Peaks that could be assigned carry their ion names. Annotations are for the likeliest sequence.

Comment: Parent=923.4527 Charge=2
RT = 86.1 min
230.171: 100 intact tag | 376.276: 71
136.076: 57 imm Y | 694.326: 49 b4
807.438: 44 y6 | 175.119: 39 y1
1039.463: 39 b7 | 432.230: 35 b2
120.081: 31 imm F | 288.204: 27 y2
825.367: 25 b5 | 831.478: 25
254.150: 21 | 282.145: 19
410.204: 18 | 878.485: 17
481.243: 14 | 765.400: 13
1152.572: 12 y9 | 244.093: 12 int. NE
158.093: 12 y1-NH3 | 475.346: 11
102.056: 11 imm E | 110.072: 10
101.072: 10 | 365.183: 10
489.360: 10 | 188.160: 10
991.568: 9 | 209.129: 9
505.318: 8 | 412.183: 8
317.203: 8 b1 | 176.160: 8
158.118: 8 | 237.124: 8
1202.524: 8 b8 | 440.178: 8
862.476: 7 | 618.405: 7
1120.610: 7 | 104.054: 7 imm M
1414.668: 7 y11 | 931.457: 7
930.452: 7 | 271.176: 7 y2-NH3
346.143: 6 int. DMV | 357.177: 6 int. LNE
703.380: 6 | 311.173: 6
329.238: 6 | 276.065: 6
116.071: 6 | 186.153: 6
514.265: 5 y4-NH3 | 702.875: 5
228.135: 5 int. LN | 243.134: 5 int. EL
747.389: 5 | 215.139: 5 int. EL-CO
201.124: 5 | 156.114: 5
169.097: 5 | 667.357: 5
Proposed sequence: [TMT6plex]-SDFDMVDYLNELR 99%
Molecular formula: C78[13C]4H125N18[15N]O27S | Calculated mass: 1844.8818 Da | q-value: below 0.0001 | Organism: Mus musculus | Observed mass: 1844.891 Da

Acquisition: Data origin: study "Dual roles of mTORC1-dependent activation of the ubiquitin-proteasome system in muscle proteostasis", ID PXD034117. The sample under study is from Mus musculus. Recorded for this sample: material: skeletal muscle. Proteolytic enzyme: trypsin. The experiment used Q Exactive HF as its mass spectrometer.